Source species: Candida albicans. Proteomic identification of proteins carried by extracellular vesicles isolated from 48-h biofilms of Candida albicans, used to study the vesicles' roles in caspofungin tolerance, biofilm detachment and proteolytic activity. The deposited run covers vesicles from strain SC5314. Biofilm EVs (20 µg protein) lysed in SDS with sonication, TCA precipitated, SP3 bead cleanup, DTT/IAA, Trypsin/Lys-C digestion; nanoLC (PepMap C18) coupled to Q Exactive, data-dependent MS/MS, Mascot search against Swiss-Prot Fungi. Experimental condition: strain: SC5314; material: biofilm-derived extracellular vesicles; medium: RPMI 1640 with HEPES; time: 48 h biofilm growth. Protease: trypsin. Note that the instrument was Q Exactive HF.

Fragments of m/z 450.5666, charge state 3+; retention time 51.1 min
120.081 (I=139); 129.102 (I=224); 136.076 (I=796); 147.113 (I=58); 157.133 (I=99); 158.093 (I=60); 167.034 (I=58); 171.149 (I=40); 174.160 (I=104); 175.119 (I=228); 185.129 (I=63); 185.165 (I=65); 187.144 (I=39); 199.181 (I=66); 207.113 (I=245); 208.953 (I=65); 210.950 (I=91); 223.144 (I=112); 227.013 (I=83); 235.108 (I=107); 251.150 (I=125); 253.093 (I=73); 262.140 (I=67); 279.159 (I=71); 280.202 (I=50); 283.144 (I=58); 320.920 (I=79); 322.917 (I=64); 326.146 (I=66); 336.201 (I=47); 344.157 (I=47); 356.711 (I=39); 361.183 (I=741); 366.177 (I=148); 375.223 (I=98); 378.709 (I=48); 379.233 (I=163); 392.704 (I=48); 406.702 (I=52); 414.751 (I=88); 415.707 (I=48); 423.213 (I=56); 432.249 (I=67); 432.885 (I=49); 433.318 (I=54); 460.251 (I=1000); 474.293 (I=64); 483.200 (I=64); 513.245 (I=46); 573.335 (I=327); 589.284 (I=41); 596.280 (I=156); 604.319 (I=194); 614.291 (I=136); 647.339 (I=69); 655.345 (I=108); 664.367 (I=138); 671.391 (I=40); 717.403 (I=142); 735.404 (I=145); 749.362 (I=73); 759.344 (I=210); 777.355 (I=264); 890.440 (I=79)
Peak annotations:
120.08  imm. F
136.08  imm. Y
158.09  y1-NH3
175.12  y1
251.15  b2
253.09  HD internal
344.16  y3-NH3
361.18  y3
366.18  b3
460.25  y4
513.25  b4
573.34  y5
596.28  b5-H2O
614.29  b5
749.36  a6
759.34  b6-H2O
777.36  b6
890.44  b7
Match: LHDFTYLVGER - firm
Chemical formula: C62H92N16O18 | Calculated monoisotopic mass: 1348.6776 Da | Source protein: Cam1-1p (CAM1-1, A0A1D8PNN8) | Position in protein: 141-151 | Order not fixed by the main ion series: L1-H2, G9-E10